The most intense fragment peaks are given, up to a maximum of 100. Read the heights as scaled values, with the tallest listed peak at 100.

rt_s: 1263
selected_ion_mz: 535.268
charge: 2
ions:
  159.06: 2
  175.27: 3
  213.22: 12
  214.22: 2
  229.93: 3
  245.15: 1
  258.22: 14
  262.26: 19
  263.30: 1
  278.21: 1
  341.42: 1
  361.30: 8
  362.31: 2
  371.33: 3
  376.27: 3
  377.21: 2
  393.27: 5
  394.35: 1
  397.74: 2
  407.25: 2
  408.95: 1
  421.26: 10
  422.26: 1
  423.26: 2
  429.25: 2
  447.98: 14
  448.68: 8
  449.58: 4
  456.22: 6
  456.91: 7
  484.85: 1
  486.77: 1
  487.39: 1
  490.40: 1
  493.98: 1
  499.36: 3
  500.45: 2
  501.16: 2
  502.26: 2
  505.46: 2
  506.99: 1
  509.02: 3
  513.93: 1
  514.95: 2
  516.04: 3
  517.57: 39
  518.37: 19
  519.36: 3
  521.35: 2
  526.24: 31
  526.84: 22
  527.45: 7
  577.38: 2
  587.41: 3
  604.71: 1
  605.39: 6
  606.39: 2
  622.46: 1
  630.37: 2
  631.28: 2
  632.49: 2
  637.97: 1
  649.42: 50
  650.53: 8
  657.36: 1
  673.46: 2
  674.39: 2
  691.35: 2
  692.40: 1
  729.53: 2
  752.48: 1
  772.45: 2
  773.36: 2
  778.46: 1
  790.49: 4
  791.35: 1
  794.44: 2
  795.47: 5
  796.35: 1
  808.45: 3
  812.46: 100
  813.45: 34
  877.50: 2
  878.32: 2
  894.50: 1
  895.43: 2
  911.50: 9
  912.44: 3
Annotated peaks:
175.27 → y1
258.22 → b3
262.26 → y2
361.30 → y3
362.31 → y3 isotope
393.27 → a4
421.26 → b4
422.26 → b4 isotope
526.24 → precursor-18^2+
605.39 → b6-17
606.39 → b6-17 isotope
649.42 → y6
650.53 → y6 isotope
790.49 → b8-18
791.35 → b8-18 isotope
794.44 → y7-18
795.47 → y7-17
796.35 → y7-17 isotope
808.45 → b8
812.46 → y7
813.45 → y7 isotope
911.50 → y8
912.44 → y8 isotope
Top hit: TGVYNSSVSR, probability 99%
Mods: none; Theoretical neutral mass: 1068.5200 Da; Explained intensity: 58%; Protein: Uncharacterized protein (SAMN02745229_04124, A0A1M6GQI3); Location: 183-192

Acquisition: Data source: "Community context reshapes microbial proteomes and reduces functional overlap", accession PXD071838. Seven gut bacterial species were grown in YCFA medium with wheat straw fiber or fructose as single cultures, pairwise cultures and four-member consortia to test how community partners reshape each species' proteome. Cell pellets and culture supernatants were profiled by GeLC-MS/MS or fractionated shotgun proteomics. The peptides result from digestion with trypsin. Frag. method: CID. Fragment tolerance: 0.5 m/z.